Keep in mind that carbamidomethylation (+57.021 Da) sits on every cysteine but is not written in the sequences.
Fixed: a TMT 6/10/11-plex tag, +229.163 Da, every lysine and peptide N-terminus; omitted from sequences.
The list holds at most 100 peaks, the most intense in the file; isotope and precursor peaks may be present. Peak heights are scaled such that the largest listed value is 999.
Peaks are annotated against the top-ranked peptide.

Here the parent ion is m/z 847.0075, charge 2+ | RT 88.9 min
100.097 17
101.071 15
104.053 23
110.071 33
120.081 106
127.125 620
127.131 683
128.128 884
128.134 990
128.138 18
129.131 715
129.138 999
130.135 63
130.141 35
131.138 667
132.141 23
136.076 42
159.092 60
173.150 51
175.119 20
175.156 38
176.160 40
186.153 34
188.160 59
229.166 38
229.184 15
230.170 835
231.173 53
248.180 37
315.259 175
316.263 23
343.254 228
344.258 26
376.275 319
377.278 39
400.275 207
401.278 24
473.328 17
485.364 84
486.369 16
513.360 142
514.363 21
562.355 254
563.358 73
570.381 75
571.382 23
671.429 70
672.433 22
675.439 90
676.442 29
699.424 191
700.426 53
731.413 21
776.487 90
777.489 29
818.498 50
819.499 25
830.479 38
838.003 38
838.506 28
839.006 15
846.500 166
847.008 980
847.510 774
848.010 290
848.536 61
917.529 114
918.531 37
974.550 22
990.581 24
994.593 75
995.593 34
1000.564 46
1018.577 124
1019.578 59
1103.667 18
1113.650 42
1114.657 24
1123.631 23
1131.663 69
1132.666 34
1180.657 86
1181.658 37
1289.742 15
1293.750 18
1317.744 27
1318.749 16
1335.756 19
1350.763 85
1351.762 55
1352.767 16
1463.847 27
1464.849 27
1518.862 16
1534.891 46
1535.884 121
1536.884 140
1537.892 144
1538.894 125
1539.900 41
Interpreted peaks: 120.081: imm. F, 127.125: reporter, 127.131: reporter, 128.128: reporter, 128.134: reporter, 128.138: reporter, 129.131: reporter, 129.138: reporter, 130.135: reporter, 130.141: reporter, 131.138: reporter, 132.141: reporter isotope, 159.092: imm. W, 230.170: whole tag, 231.173: whole tag isotope, 315.259: a1, 316.263: a1 isotope, 343.254: b1, 344.258: b1 isotope, 376.275: y1, 377.278: y1 isotope, 400.275: b2, 401.278: b2 isotope, 485.364: a3, 486.369: a3 isotope, 513.360: b3, 514.363: b3 isotope, 562.355: y2, 563.358: y2 isotope, 570.381: b4, 571.382: b4 isotope, 671.429: a5, 672.433: a5 isotope, 675.439: y3, 676.442: y3 isotope, 699.424: b5, 700.426: b5 isotope, 776.487: y4, 777.489: y4 isotope, 838.003: precursor-H2O^2, 838.506: precursor-H2O^2 isotope, 839.006: precursor-H2O^2 2nd isotope, 847.008: precursor^2, 847.510: precursor^2 isotope, 848.010: precursor^2 2nd isotope, 917.529: b7, 918.531: b7 isotope, 990.581: a8, 994.593: y6, 995.593: y6 isotope, 1000.564: b8-H2O, 1018.577: b8, 1019.578: b8 isotope, 1103.667: a9, 1113.650: b9-H2O, 1114.657: b9-H2O isotope, 1123.631: y7, 1131.663: b9, 1132.666: b9 isotope, 1180.657: y8, 1181.658: y8 isotope, 1289.742: a10, 1293.750: y9, 1317.744: b10, 1318.749: b10 isotope, 1350.763: y10, 1351.762: y10 isotope, 1352.767: y10 2nd isotope
Top hit: LGLGEFATLWK [firm, 99%]
Calculated mass: 1692.0016 Da
Precursor error: -0.7 ppm
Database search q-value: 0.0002
From protein: calpain-2 (CAPN11, I3JJX0)
Protein positions: 589-599
Organism: Oreochromis niloticus

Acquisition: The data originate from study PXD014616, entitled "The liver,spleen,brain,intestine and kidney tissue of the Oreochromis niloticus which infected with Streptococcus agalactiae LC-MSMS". organism=Oreochromis niloticus niloticus. Experimental condition: fraction: 10. Cleaved with trypsin. Fragment spectra were generated by HCD and measured on Q Exactive.